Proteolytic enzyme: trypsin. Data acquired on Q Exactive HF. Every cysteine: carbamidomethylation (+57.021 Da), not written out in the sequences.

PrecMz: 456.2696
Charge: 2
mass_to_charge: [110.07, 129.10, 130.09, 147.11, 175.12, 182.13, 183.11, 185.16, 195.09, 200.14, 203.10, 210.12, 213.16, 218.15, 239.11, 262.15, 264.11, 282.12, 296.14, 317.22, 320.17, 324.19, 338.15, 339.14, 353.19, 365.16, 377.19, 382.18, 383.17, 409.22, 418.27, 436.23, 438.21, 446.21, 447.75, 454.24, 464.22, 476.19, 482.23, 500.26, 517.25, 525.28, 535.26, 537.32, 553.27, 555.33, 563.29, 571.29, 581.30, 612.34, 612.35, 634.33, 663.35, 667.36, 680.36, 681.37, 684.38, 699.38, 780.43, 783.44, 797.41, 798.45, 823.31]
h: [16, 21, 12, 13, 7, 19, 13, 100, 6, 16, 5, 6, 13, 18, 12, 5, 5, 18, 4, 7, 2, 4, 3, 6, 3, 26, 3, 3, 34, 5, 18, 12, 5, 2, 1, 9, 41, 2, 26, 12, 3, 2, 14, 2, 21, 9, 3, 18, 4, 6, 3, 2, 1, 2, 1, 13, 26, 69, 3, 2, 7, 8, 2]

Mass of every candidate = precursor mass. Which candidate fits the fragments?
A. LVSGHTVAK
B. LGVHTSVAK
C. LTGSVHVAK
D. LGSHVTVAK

Chosen: A (LVSGHTVAK).

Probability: 0.99
Matched peaks: 110.07 imm(H); 129.10 y1-H2O+; 130.09 y1-NH3+; 147.11 y1+; 185.16 a2+; 195.09 int. GH; 200.14 y2-H2O+; 213.16 b2+; 218.15 y2+; 239.11 int. HT; 264.11 int. SGH-H2O; 282.12 int. SGH; 296.14 int. GHT; 317.22 y3+; 383.17 int. SGHT; 409.22 int. HTVA; 418.27 y4+; 537.32 y5-H2O+; 555.33 y5+; 612.35 y6+; 681.37 y7-H2O+; 699.38 y7+; 798.45 y8+